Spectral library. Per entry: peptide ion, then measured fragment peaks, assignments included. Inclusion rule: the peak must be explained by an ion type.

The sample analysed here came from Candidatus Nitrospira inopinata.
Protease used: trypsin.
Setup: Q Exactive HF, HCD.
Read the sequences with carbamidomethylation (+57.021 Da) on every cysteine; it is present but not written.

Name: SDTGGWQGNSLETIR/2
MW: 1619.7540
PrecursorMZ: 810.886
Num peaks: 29
158.093 43 y(1)-NH3
159.077 65 int TG
159.092 260 imm. W
175.119 460 y(1)
201.124 42 int SL
203.067 106 b(2)
216.098 40 int TGG
244.108 75 int GW
288.204 76 y(2)
389.251 177 y(3)
400.148 86 b(5)-H2O
402.179 71 int TGGW
418.157 80 b(5)
518.293 143 y(4)
576.242 108 a(6)
586.226 72 b(6)-H2O
604.237 107 b(6)
631.377 80 y(5)
718.411 168 y(6)
767.375 270 y(14)++
832.454 146 y(7)
872.450 69 y(8)-NH3
889.475 999 y(8)
999.523 52 y(9)-H2O
1000.507 246 y(9)-NH3
1017.534 657 y(9)
1203.616 161 y(10)
1260.638 151 y(11)
1317.655 126 y(12)
Chance of being right: 99%

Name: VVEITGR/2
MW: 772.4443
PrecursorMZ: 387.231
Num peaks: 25
72.082 999 imm. V
74.061 24 imm. T
84.045 27 imm. E-H2O
86.097 167 imm. L/I
102.056 23 imm. E
112.087 32 imm. R-NH3
141.066 51 int TG-H2O
158.093 53 y(1)-NH3
159.077 330 int TG
171.149 645 a(2)
175.119 252 y(1)
197.128 27 int IT-H2O
199.144 167 b(2)
201.124 34 int VE-CO
215.114 26 y(2)-NH3
215.139 31 int IT
229.119 38 int VE
232.141 44 y(2)
316.162 51 y(3)-NH3
328.187 20 b(3)
333.188 110 y(3)
446.273 199 y(4)
557.305 65 y(5)-H2O
575.316 507 y(5)
674.384 87 y(6)
Chance of being right: 99%

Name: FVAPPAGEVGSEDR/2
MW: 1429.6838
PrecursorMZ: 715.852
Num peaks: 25
112.088 27 imm. R-NH3
120.081 111 imm. F
141.103 127 int AP-CO
158.093 26 y(1)-NH3
169.098 86 int AP
171.113 30 int VA
175.119 193 y(1)
219.150 195 a(2)
247.145 182 b(2)
266.150 31 int APP
290.146 53 y(2)
318.182 26 b(3)
355.162 21 int PAGE
401.180 30 y(3)-H2O
452.216 23 int PPAGE
508.737 204 y(10)++
557.264 999 y(11)++
563.244 52 y(5)
662.312 50 y(6)
791.354 20 y(7)
848.375 97 y(8)
919.413 93 y(9)
1016.467 363 y(10)
1113.520 188 y(11)
1184.557 87 y(12)
Chance of being right: 99%

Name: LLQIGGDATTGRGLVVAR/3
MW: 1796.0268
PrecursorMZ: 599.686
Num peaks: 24
158.093 38 y(1)-NH3
175.119 204 y(1)
199.181 276 a(2)
214.155 88 int LQ-CO
227.176 132 b(2)
230.078 40 int GGD
242.150 114 int LQ
270.181 31 int GLV
345.224 28 y(3)
355.235 142 b(3)
464.790 53 y(9)++
515.313 55 y(10)++
550.832 356 y(11)++
608.345 57 y(12)++
614.404 34 y(6)
636.855 135 y(13)++
656.365 31 y(14)-H2O++
665.366 999 y(14)++
721.909 708 y(15)++
768.423 36 b(8)
776.934 80 y(16)-H2O++
777.427 230 y(16)-NH3++
785.938 392 y(16)++
842.483 55 y(17)++
Chance of being right: 99%

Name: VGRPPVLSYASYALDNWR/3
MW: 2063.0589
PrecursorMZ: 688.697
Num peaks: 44
159.092 58 imm. W
175.119 270 y(1)
207.113 119 int YA-CO
223.108 374 int SY-CO
235.108 109 int YA
251.103 188 int SY
304.130 119 int SYA-H2O
313.199 125 b(3)
322.140 115 int SYA
344.173 62 y(2)-NH3
361.199 80 y(2)
394.744 132 b(8)-H2O++
403.749 83 b(8)++
458.214 59 y(3)-NH3
475.243 547 y(3)
476.277 90 b(9)-H2O++
485.281 101 b(9)++
507.304 72 b(5)
520.800 160 b(10)++
555.310 115 b(11)-H2O++
564.315 67 b(11)++
578.380 80 a(6)
590.269 538 y(4)
606.373 269 b(6)
636.844 59 b(12)-H2O++
691.461 109 a(7)
703.353 752 y(5)
719.458 284 b(7)
774.391 999 y(6)
778.496 66 a(8)
788.480 384 b(8)-H2O
806.490 474 b(8)
937.454 433 y(7)
941.558 160 a(9)
969.553 185 b(9)
1012.600 109 a(10)
1024.486 721 y(8)
1040.594 124 b(10)
1095.524 302 y(9)
1099.631 85 a(11)
1109.613 290 b(11)-H2O
1127.624 184 b(11)
1258.589 63 y(10)
1345.623 62 y(11)
Chance of being right: 99%